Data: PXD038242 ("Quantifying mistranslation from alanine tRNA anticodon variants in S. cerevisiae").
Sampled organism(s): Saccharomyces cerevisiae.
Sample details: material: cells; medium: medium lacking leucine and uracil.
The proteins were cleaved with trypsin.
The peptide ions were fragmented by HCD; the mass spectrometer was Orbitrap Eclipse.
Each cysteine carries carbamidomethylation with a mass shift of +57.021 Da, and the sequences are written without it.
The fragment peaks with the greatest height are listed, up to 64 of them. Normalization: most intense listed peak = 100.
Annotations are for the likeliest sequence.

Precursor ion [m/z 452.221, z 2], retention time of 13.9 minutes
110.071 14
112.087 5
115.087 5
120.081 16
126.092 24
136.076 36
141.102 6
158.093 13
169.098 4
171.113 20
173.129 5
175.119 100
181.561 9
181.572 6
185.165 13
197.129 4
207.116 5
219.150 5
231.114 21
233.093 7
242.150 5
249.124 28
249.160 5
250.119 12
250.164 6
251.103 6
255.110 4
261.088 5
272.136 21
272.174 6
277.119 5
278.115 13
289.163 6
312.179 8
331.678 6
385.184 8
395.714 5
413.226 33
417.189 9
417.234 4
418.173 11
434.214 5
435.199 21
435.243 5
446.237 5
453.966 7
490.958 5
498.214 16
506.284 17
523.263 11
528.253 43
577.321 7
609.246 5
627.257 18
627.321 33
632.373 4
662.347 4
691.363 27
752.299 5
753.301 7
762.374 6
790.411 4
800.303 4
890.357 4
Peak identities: immonium H 110.07, immonium R-NH3 112.09, immonium F 120.08, y1-NH3+ 158.09, y1+ 175.12, a2+ 249.12, b2+ 277.12, y2+ 312.18, y3+ 413.23, y4+ 528.25, y5+ 627.32
Sequence: EFVDTHR, very likely
Theoretical neutral mass: 902.4246 Da; Bonds covered: 5 of 6; Protein: Minichromosome maintenance protein 5 (MCM5, P29496); Residues: 736-742; Species: Saccharomyces cerevisiae; Observed mass: 902.427 Da